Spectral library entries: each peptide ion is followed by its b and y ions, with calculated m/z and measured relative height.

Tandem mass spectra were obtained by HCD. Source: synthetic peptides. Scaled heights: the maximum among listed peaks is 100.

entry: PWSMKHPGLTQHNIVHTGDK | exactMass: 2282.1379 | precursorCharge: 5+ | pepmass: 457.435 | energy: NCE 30
147.113/65 <y1>,210.608/4 <y4++>,257.145/11 <y7+++>,262.140/17 <y2>,279.138/14 <y5++>,
284.139/54 <b2>,295.159/4 <y8+++>,319.161/38 <y3>,328.672/6 <y6++>,340.846/9 <y9+++>,
371.171/25 <b3>,379.195/10 <b10+++>,384.187/29 <b6++>,385.214/18 <y7++>,420.209/81 <y4>,
442.235/20 <y8++>,461.224/8 <b8++>,467.568/13 <b12+++>,473.916/12 <y13+++>,505.582/47 <b13+++>,
506.267/100 <y14+++>,510.765/39 <y9++>,517.766/11 <b9++>,543.277/36 <b14+++>,551.953/9 <y15+++>,
557.268/59 <y5>,568.289/7 <b10++>,625.318/25 <y11++>,630.307/28 <b5>,632.319/13 <b11++>,
638.332/19 <y17+++>,656.336/64 <y6>,667.343/12 <y18+++>,681.860/9 <y12++>,700.848/8 <b12++>,
710.371/53 <y13++>,758.897/38 <y14++>,769.420/23 <y7>,883.463/25 <y8>,1020.522/7 <y9>

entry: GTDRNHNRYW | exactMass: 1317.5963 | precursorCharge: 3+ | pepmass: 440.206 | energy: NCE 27
159.076/8 <b2>,205.097/44 <y1>,341.157/34 <b6++>,368.160/6 <y2>,388.185/29 <y5++>,
398.178/14 <b7++>,430.204/12 <b4>,476.229/36 <b8++>,523.257/23 <y7++>,524.262/21 <y3>,
544.247/32 <b5>,557.760/29 <b9++>,580.771/100 <y8++>,631.295/18 <y9++>,638.305/86 <y4>,
681.306/5 <b6>

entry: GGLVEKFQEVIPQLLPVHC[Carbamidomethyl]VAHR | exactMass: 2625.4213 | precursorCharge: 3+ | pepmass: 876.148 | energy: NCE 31
175.119/10 <y1>,228.134/13 <b3>,327.203/6 <b4>,383.215/3 <y3>,390.190/16 <y6++>,
456.245/5 <b5>,488.251/23 <y8++>,494.759/7 <b9++>,544.293/7 <b10++>,544.793/7 <y9++>,
642.314/13 <y5>,713.390/5 <b13++>,713.890/32 <y12++>,731.409/8 <b7>,770.432/4 <y13++>,
779.373/12 <y6>,859.467/8 <b8>,878.441/6 <y7>,948.517/4 <y16++>,975.494/100 <y8>,
988.510/12 <b9>,1022.051/7 <y17++>,1087.578/15 <b10>,1088.578/29 <y9>,1200.662/41 <b11>,
1201.662/32 <y10>,1426.774/30 <y12>,1539.858/4 <y13>

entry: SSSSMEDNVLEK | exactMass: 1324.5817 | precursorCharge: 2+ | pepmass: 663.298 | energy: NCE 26
147.113/16 <y1>,175.071/34 <b2>,262.103/4 <b3>,276.155/22 <y2>,349.135/5 <b4>,
389.239/27 <y3>,480.176/2 <b5>,488.308/5 <y4>,489.234/15 <y8++>,532.750/8 <y9++>,
576.266/20 <y10++>,602.351/12 <y5>,619.782/4 <y11++>,717.378/35 <y6>,724.245/2 <b7>,
846.420/100 <y7>,937.357/5 <b9>,977.461/58 <y8>,1050.441/2 <b10>,1064.493/55 <y9>,
1151.525/48 <y10>

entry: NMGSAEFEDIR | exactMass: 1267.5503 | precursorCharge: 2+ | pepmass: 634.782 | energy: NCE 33
175.119/11 <y1>,246.091/29 <b2>,288.203/54 <y2>,303.112/7 <b3>,390.144/1 <b4>,
403.230/6 <y3>,532.273/8 <y4>,679.341/26 <y5>,808.384/22 <y6>,879.421/25 <y7>,
966.453/21 <y8>,1023.474/100 <y9>,1154.515/1 <y10>

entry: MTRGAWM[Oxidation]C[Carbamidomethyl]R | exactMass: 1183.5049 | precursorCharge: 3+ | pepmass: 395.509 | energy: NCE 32
168.078/1 <y2++>,175.119/100 <y1>,233.095/4 <b2>,335.150/59 <y2>,352.171/3 <b6++>,
389.197/6 <b3>,446.218/10 <b4>,476.716/9 <y7++>,482.185/41 <y3>,517.255/31 <b5>,
527.240/61 <y8++>,668.264/5 <y4>,703.334/11 <b6>,796.323/7 <y6>,850.370/2 <b7>

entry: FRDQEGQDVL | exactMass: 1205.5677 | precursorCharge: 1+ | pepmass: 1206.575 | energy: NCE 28
304.177/5 <b2>,419.204/15 <b3>,676.305/17 <b5>,733.326/5 <b6>,976.412/100 <b8>,
1075.480/10 <b9>

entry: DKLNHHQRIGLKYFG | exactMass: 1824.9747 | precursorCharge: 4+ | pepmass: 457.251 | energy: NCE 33
223.108/100 <y2>,244.129/26 <b2>,304.661/8 <b5++>,314.179/3 <y5++>,343.849/3 <b8+++>,
357.213/11 <b3>,386.171/7 <y3>,399.231/9 <y7++>,406.896/74 <y10+++>,438.246/8 <b11+++>,
452.583/38 <y11+++>,471.256/10 <b4>,477.282/6 <y8++>,480.944/18 <b12+++>,490.597/30 <y12+++>,
514.266/8 <y4>,515.271/7 <b8++>,528.292/83 <y13+++>,535.299/22 <b13+++>,541.311/34 <y9++>,
570.990/9 <y14+++>,608.315/21 <b5>,609.841/48 <y10++>,627.350/5 <y5>,656.865/13 <b11++>,
678.370/11 <y11++>,684.372/5 <y6>,720.913/18 <b12++>,735.392/8 <y12++>,1081.615/2 <y9>